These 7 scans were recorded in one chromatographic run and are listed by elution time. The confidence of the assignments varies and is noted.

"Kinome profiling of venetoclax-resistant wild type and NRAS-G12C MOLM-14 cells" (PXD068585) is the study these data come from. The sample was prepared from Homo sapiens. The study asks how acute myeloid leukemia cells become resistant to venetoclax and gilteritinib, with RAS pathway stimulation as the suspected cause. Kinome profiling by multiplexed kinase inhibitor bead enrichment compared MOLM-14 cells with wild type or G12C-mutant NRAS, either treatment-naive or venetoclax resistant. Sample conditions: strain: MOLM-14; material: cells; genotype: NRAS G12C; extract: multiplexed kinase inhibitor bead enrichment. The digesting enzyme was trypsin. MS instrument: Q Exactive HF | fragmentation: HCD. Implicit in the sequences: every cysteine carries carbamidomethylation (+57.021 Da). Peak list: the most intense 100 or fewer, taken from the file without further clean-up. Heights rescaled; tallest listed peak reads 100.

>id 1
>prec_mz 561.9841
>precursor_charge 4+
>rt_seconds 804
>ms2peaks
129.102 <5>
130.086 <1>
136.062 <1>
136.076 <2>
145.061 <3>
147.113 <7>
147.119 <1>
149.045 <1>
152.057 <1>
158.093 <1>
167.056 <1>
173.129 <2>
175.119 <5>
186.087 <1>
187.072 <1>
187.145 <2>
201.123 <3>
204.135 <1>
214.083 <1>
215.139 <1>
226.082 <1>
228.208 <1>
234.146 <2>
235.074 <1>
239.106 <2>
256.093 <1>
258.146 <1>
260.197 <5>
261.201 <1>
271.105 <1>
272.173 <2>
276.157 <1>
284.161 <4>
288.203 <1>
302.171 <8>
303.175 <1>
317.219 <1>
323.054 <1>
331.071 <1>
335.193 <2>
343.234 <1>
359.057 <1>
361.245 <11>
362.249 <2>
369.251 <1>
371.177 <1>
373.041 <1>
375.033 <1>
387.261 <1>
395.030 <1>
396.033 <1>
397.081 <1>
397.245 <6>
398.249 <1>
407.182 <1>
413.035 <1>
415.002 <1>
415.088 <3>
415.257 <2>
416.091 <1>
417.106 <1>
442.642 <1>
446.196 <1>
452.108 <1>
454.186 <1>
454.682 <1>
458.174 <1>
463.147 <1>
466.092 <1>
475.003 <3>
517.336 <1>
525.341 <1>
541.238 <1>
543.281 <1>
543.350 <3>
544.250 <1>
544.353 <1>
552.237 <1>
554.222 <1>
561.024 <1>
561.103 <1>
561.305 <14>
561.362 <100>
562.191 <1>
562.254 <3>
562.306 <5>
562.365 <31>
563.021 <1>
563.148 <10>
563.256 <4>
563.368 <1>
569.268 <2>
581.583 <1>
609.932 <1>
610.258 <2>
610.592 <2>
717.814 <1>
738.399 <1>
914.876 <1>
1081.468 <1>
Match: SGSGQSSGYSQ(+0.98)HGSGSSHSSGYR (60%) or anything else (40%)
Fragment annotation:
175.12  y1
569.27  y5
1081.47  y11
541.24  y11^2
552.24  y16^3
914.88  y18^2
610.26  y18^3
145.06  b2
158.09  y1-17
214.08  b3-18
271.11  b4-18
136.08  imm. Y
610.59  y18^3+i

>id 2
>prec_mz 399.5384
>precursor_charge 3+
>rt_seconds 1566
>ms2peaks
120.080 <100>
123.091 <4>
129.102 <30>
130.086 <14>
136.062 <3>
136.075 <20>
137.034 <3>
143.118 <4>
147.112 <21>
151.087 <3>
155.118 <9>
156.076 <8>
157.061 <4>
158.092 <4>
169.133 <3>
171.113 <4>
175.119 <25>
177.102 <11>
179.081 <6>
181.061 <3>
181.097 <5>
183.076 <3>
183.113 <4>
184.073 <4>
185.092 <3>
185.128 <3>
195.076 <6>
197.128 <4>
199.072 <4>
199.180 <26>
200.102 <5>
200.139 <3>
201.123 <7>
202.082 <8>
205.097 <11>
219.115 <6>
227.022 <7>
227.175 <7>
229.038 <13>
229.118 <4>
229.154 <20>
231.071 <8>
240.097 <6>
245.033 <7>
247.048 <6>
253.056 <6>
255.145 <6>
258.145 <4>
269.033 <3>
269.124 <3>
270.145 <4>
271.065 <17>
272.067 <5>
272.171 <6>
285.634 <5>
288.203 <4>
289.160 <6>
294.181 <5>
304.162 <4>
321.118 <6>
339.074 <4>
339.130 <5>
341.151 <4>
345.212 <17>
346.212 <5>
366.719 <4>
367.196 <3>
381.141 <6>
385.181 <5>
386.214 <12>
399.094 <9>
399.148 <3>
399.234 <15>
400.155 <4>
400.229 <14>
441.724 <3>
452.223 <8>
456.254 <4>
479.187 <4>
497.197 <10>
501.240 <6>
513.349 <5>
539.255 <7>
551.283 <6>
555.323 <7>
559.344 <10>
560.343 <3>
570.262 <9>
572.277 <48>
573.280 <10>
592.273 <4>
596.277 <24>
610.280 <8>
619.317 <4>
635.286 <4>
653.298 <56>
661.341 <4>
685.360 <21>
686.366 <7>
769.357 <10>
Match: SNLIAQHEER (70%) or anything else (30%)
Fragment annotation:
175.12  y1
304.16  y2
570.26  y4
285.63  y4^2
769.36  y6
385.18  y6^2
441.72  y7^2
202.08  b2
158.09  y1-17
341.15  y5-17^2
184.07  b2-18

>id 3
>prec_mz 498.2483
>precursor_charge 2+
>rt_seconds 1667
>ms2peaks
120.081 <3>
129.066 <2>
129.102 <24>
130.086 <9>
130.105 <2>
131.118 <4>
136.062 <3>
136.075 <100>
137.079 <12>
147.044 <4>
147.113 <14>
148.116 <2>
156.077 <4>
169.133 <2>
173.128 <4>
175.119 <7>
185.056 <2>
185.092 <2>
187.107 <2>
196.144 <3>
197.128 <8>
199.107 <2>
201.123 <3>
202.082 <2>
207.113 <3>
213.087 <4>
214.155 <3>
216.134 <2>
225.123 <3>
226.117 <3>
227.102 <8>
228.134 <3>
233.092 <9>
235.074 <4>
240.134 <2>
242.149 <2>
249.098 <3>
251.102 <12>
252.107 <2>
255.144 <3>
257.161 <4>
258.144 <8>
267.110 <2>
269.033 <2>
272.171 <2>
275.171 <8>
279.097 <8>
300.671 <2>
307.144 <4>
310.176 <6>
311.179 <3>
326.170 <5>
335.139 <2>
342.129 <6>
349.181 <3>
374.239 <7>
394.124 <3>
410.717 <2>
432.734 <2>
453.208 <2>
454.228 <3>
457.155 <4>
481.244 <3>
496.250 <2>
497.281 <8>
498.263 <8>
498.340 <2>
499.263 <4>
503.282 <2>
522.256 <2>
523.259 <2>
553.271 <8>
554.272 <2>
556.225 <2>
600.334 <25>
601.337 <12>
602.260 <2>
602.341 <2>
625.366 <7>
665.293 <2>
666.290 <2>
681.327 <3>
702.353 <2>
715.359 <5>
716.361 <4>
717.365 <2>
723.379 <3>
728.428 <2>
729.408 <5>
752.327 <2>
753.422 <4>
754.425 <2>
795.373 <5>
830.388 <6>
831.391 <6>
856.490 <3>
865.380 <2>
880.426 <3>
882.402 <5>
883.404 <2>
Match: LSNQGFSSR (90%)
Formula: C41H66N14O15
Calculated mass: 994.4832 Da
Precursor mass error: -1.2 ppm
Matched intensity: 9%
Bond coverage: 7 of 8
Protein's organism: Homo sapiens
Fragment annotation:
175.12  y1
349.18  y3
496.25  y4
553.27  y5
681.33  y6
795.37  y7
882.40  y8
201.12  b2
865.38  y8-17
173.13  a2
120.08  imm. F
554.27  y5+i
883.40  y8+i

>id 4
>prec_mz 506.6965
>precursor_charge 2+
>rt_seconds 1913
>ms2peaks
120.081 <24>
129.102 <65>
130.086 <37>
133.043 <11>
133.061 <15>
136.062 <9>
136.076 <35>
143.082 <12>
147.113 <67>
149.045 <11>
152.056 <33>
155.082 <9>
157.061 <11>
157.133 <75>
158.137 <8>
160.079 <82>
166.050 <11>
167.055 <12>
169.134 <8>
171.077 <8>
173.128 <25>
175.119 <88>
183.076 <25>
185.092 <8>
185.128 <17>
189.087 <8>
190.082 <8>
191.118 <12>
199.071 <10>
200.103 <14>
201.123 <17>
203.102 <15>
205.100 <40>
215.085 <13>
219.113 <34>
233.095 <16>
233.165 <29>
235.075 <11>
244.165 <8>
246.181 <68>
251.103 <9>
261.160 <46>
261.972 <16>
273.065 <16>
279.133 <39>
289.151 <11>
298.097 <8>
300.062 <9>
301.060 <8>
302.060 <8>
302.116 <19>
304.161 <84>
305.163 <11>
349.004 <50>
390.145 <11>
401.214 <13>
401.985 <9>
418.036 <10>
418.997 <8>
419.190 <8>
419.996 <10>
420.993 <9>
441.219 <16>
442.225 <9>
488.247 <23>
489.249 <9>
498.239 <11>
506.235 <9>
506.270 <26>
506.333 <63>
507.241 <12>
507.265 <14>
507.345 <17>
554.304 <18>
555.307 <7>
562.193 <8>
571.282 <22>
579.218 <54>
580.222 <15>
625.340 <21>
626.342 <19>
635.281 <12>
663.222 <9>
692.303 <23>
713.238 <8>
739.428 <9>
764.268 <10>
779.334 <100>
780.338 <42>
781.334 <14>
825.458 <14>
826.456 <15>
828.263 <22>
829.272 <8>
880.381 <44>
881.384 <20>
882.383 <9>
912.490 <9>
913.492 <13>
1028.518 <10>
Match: ALDYCHSM(+15.99) (70%) or anything else (30%)
Fragment annotation:
166.05  y1
390.15  y3
713.24  y5
828.26  y6
185.13  b2
189.09  y2-64
235.08  y2-18
764.27  y6-64
157.13  a2
133.04  imm. C(cam)
136.08  imm. Y
158.14  a2+i
829.27  y6+i

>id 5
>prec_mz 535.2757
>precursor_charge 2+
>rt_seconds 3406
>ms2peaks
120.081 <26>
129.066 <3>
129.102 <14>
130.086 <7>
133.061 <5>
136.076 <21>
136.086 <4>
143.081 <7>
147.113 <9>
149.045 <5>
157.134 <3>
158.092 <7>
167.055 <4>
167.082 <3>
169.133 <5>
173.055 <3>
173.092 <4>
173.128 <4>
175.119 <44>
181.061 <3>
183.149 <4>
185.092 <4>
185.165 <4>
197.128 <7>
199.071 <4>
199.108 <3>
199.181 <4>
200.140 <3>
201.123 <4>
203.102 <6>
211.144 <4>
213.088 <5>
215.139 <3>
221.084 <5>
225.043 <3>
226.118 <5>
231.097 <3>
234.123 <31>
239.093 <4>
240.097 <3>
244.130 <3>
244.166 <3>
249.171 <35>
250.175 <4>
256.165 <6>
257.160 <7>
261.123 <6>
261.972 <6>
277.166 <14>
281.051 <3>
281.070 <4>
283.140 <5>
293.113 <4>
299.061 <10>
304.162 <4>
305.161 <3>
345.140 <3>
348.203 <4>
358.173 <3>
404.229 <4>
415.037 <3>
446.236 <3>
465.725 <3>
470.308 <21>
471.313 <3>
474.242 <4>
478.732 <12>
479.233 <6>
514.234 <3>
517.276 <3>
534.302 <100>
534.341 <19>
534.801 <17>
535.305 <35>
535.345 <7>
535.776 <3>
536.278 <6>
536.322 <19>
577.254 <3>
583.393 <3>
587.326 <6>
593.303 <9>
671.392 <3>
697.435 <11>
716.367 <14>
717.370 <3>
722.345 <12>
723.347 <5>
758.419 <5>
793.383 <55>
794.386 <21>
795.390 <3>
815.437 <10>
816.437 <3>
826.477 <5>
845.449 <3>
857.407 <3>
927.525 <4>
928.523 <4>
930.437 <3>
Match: (+26.02)-LHAEFAAER (90%)
Calculated mass: 1068.5352 Da
Precursor mass error: +1.5 ppm
Matched intensity: 29%
Bond coverage: 7 of 8
Protein's organism: Homo sapiens
Fragment annotation:
175.12  y1
304.16  y2
446.24  y4
593.30  y5
722.35  y6
793.38  y7
930.44  y8
465.73  y8^2
277.17  b2
348.20  b3
158.09  y1-17
358.17  y3-17
249.17  a2
120.08  imm. F
250.18  a2+i
723.35  y6+i
794.39  y7+i
795.39  y7+2i

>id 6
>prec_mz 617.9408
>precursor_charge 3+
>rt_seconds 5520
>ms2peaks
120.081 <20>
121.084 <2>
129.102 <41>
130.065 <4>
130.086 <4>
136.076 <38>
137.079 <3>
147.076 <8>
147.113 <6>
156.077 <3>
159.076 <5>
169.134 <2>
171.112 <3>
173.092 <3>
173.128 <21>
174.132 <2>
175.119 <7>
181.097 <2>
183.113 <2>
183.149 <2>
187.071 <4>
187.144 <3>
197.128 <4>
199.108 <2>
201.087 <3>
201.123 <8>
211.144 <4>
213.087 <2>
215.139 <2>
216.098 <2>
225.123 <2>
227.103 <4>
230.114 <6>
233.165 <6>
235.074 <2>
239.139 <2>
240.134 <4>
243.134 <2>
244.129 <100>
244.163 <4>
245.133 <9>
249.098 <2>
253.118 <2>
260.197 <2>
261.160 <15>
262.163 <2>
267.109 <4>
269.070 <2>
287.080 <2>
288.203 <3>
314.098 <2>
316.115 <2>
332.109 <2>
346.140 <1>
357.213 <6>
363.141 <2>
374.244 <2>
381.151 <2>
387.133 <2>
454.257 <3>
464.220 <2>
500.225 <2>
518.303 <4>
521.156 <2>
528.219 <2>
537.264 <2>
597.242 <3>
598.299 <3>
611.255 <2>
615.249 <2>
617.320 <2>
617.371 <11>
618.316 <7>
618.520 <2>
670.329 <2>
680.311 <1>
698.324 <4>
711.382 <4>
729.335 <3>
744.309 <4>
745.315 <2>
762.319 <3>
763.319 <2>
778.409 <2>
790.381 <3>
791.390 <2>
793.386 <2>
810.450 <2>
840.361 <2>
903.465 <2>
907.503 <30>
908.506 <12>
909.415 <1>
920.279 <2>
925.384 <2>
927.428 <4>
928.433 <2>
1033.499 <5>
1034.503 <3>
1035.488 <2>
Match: EHNFSFYPTFQSHPN (95%)
Formula: C86H110N22O25
Calculated mass: 1850.8012 Da
Precursor mass error: -0.4 ppm
Matched intensity: 21%
Bond coverage: 8 of 14
Protein's organism: Homo sapiens
Fragment annotation:
230.11  y2
729.34  y6
927.43  y8
464.22  y8^2
267.11  b2
381.15  b3
528.22  b4
615.25  b5
762.32  b6
925.38  b7
213.09  y2-17
909.42  y8-18
249.10  b2-18
363.14  b3-18
597.24  b5-18
744.31  b6-18
500.23  a4
698.32  PTFQSH internal
120.08  imm. F
136.08  imm. Y
121.08  imm. F+i
137.08  imm. Y+i
745.32  b6-18+i
763.32  b6+i
928.43  y8+i

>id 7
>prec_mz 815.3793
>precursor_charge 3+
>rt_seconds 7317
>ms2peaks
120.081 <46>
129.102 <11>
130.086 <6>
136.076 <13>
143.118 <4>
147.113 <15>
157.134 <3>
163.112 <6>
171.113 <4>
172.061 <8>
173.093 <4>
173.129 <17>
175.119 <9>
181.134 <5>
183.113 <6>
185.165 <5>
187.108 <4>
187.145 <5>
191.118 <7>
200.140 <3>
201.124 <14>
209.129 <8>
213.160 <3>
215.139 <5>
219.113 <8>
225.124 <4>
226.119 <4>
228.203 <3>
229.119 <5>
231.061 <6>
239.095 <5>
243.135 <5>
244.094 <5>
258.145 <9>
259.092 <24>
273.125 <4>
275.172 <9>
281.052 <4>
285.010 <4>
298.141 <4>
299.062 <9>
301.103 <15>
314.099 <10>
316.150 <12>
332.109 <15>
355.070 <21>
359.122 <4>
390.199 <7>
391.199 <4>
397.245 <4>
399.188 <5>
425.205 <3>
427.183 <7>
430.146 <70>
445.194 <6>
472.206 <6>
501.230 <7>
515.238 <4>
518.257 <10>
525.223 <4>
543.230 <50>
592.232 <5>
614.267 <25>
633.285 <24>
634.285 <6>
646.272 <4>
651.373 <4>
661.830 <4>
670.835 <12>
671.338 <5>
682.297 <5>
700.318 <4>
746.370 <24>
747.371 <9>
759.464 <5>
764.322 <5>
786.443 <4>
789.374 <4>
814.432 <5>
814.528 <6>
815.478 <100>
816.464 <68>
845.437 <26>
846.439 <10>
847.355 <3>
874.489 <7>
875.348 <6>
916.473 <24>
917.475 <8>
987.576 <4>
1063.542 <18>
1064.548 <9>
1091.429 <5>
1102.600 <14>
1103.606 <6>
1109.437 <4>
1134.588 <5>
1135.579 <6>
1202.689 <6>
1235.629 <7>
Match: DDTIM(+15.99)ATESEVTAFAVLDQDQK selected as M+1 (99%)
Formula: C102H163N25O42S
Calculated mass: 2442.1108 Da
Matched intensity: 36%
Bond coverage: 17 of 21
Protein's organism: Homo sapiens
Fragment annotation:
147.11  y1
275.17  y2
390.20  y3
518.26  y4
633.29  y5
746.37  y6
845.44  y7
916.47  y8
1063.54  y9
1134.59  y10
1235.63  y11
231.06  b2
332.11  b3
445.19  b4
592.23  b5
764.32  b7
1109.44  b10
129.10  y1-18
130.09  y1-17
258.15  y2-17
501.23  y4-17
314.10  b3-18
427.18  b4-18
700.32  b7-64
875.35  b8-18
1091.43  b10-18
298.14  SEV-18 internal
316.15  SEV internal
359.12  DQD internal
391.20  TAFA internal
472.21  LDQD internal
120.08  imm. F
634.29  y5+i
747.37  y6+i
846.44  y7+i
917.48  y8+i
1064.55  y9+i